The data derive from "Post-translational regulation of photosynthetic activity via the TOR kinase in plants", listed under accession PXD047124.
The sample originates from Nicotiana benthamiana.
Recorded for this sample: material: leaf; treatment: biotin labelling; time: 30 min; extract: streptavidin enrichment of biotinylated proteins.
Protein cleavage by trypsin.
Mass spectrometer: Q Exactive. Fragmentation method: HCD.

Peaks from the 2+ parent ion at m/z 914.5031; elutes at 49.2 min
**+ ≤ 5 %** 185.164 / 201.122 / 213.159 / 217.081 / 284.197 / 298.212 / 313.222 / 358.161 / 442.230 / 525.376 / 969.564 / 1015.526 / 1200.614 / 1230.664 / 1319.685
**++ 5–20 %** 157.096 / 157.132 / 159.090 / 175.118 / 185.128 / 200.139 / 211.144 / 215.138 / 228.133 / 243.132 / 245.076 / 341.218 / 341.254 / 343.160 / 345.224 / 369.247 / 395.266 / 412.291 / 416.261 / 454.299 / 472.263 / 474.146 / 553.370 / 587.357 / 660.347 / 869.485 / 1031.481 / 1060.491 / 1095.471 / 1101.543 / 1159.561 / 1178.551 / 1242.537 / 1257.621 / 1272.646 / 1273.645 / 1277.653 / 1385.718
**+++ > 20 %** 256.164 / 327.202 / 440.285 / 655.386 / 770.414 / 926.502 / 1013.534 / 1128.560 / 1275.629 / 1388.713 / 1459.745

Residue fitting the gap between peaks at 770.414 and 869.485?
The interval measures 99.071 and matches valine (V), residue mass 99.068.

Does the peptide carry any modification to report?
No, none.

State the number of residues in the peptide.
A total of 19 residues.

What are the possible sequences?
- GVVIAIFDSGVDPAAAGLR: high

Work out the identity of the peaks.
157.10 -> b(2) | 157.13 -> internal IA-CO | 175.12 -> y(1) | 185.13 -> internal IA | 185.16 -> internal VI-CO | 213.16 -> internal VI | 256.16 -> b(3) | 284.20 -> internal VIA | 298.21 -> internal IAI | 341.25 -> a(4) | 345.22 -> y(3) | 369.25 -> b(4) | 412.29 -> a(5) | 416.26 -> y(4) | 440.29 -> b(5) | 525.38 -> a(6) | 553.37 -> b(6) | 655.39 -> y(7) | 770.41 -> y(8) | 869.49 -> y(9) | 926.50 -> y(10) | 1013.53 -> y(11) | 1128.56 -> y(12) | 1257.62 -> y(13)-H2O | 1275.63 -> y(13) | 1388.71 -> y(14) | 1459.75 -> y(15)

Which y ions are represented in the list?
y1, y3, y4, y7, y8, y9, y10, y11, y12, y13, y14 and y15.

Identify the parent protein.
Tripeptidyl-peptidase 2 (LOC107784804, A0A1S3ZAR8, Nicotiana tabacum), residues 101 to 119.

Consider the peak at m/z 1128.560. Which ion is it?
For m/z 1128.560, the assignment is y(12): the last 12 residues (DSGVDPAAAGLR), charge 1+.

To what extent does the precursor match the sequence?
The computed m/z is 914.5018; the error is therefore +1.4 ppm.